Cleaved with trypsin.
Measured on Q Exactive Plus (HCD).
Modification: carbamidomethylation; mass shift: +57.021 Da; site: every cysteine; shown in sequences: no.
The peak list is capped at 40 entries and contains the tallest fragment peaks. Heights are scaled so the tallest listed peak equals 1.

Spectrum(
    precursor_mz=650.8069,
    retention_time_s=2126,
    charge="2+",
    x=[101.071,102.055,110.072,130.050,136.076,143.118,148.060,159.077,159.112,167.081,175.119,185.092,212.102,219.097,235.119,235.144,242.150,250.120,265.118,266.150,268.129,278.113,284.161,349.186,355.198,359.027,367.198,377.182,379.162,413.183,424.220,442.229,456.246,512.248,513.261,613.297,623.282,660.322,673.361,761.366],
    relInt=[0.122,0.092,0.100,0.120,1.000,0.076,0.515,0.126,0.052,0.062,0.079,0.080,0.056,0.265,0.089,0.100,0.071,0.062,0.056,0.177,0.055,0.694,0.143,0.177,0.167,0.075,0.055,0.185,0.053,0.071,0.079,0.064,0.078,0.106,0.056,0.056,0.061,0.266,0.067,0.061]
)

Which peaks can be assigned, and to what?
y1 148.060, y2 219.097, y7 660.322, y8 761.366, b3 278.113, b4 377.182, y1-H2O 130.050, b6-H2O 623.282, a3 250.120, a4 349.186, AS internal 159.077, PS-H2O internal 167.081, PS internal 185.092, YT internal 265.118, PSV-H2O internal 266.150, PSV internal 284.161, PSVA internal 355.198, PSVAS internal 442.229, Imm-E 102.055, Imm-Y 136.076

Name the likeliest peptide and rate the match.
GGYVYTPSVASAE (99%)